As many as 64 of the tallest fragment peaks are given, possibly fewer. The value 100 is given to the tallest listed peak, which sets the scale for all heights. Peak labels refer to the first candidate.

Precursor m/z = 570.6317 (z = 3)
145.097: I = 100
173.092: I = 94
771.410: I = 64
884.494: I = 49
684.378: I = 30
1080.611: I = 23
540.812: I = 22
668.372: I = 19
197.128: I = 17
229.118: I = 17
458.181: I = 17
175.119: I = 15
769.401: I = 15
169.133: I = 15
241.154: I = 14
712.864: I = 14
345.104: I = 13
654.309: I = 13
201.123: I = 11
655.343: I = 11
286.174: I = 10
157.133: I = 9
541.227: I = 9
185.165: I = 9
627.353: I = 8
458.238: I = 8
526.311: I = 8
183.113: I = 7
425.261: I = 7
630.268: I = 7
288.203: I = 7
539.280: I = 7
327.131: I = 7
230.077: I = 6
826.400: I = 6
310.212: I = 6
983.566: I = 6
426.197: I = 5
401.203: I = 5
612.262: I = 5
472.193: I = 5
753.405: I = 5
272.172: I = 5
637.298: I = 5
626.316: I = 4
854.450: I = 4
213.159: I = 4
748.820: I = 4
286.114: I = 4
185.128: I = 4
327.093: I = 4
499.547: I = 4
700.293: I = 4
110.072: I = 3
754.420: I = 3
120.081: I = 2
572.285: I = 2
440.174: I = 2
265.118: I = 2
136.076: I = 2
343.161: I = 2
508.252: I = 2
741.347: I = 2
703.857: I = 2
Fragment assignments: [(110.07, "imm H"), (145.10, "a2"), (157.13, "internal AL-28"), (169.13, "internal PV-28"), (173.09, "b2"), (175.12, "y1"), (183.11, "internal LS-18"), (185.13, "internal AL"), (185.17, "internal VL-28"), (197.13, "internal PV"), (201.12, "internal LS"), (213.16, "internal VL"), (229.12, "internal LD"), (230.08, "internal DGG"), (286.17, "b3"), (288.20, "y2"), (310.21, "internal PVL"), (327.13, "internal GGDP"), (343.16, "internal LDGG"), (345.10, "internal DGGD"), (401.20, "b4"), (425.26, "y3"), (526.31, "y4"), (540.81, "y10^2"), (612.26, "b7-18"), (627.35, "y5"), (630.27, "b7"), (655.34, "y13^2"), (684.38, "y6"), (703.86, "y14-18^2"), (712.86, "y14^2"), (753.41, "y7-18"), (769.40, "y15^2"), (771.41, "y7"), (826.40, "b9"), (884.49, "y8"), (983.57, "y9"), (1080.61, "y10")]
Ranking:
1. TALDGGDPVLSGTTHIR (secure)
Modified residues: none; Molecular formula: C72H120N22O26; Theoretical neutral mass: 1708.8744 Da; Precursor error: -0.7 ppm; Matched intensity: 81%; Cleavages seen: 13 of 16; Protein match: Protocadherin gamma-A5 (PCDHGA5, Q9Y5G8); Taxon: Homo sapiens; Observed mass: 1708.873 Da

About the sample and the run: Source organism: Homo sapiens. Fragmentation type: HCD.